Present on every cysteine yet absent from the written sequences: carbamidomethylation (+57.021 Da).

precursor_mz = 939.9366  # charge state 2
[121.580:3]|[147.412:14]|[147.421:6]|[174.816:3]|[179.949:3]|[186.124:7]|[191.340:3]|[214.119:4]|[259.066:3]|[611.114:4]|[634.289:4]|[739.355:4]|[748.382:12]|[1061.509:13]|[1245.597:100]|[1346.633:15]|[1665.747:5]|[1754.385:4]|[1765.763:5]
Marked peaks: y7 at 748.382, y10 +PTD at 1061.509, y12 +PS at 1245.597, y13 +T at 1346.633, y16 +GDF at 1665.747, b2 +NV at 214.119, b6 at 634.289, a2 at 186.124
Assignment: NVGDFTPSPTDSAIMNGR (0.90)
Molecular formula: C78H123N23O29S
Share of listed intensity explained: 76%
Order not fixed by the main ion series: N1-V2, G3-F5, P7-S8, P9-D11, S12-R18

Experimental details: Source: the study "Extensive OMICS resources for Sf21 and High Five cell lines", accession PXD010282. Species in the dataset: Spodoptera frugiperda and Trichoplusia ni. The sample: strain: High Five; material: cells; extract: tryptic peptides, high pH reversed-phase prefractionated; method: MaxQuant Andromeda peak list, HCD FTMS. The digest was prepared with trypsin. Note that fragments of known charge are reported as if singly charged.